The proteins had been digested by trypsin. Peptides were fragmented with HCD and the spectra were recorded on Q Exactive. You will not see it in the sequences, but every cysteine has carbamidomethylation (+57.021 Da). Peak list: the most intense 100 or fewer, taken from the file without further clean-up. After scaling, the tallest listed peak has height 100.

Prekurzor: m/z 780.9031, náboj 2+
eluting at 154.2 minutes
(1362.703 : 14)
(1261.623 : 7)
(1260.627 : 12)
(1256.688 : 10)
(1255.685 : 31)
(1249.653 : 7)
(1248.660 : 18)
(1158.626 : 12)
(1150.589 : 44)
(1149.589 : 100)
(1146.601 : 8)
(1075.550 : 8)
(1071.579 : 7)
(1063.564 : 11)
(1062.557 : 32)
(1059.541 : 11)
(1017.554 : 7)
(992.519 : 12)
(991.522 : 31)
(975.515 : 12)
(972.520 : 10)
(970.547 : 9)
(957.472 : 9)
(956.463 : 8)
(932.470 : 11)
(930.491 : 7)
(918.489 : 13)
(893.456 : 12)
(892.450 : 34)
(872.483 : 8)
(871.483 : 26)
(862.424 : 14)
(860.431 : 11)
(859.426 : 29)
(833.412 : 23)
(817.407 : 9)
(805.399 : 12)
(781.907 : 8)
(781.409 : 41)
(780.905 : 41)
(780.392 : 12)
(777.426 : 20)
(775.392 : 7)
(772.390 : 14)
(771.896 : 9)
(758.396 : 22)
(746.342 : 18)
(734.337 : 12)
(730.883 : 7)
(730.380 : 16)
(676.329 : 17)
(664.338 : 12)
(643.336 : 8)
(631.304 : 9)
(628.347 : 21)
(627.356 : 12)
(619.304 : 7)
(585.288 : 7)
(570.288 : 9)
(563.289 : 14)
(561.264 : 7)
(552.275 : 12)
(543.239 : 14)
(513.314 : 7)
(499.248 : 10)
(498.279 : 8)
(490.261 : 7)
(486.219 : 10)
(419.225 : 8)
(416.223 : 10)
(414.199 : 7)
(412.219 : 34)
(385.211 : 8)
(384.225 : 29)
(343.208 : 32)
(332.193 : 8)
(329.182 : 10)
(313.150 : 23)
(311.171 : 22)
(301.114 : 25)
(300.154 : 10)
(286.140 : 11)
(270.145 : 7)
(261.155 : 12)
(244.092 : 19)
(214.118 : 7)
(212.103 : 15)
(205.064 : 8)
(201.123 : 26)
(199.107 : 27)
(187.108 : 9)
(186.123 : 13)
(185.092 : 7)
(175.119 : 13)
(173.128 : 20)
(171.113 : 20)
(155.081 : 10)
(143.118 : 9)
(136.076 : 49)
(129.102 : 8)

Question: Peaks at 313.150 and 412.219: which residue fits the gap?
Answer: The separation is 99.069, consistent with valine (V) at residue mass 99.068.

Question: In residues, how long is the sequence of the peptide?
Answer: 15 residues long.

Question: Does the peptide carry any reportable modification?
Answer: The answer is no.

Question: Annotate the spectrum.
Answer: 1149.59 is y11 | 1150.59 is y11 13C | 780.91 is precursor++ | 781.41 is precursor++ 13C | 892.45 is y8 | 412.22 is b4 | 1062.56 is y10 | 991.52 is y9 | 384.23 is a4 | 199.11 is b2 | 313.15 is b3 | 311.17 is PNV internal | 171.11 is a2 | 777.43 is y7 | 1248.66 is y12 | 730.38 is y14++ | 1362.70 is y13 | 772.39 is precursor-NH3++ | 563.29 is y5 | 175.12 is y1 | 552.28 is b6-H2O | 893.46 is y8 13C | 664.34 is y6 | 992.52 is y9 13C | 1063.56 is y10 13C | 286.14 is AVD internal | 416.22 is y4 | 499.25 is b5 | 771.90 is precursor-H2O++ | 570.29 is b6 | 781.91 is precursor++ 13C2 | 419.23 is LTFG internal | 730.88 is y14++ 13C

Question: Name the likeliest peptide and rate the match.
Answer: TPNVSAVDLTFGPSR (prob. 99%)

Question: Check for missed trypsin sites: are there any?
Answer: No missed sites.

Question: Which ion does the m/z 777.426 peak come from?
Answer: Peak at m/z 777.426, assigned y7: the last 7 residues (LTFGPSR), charge 1+.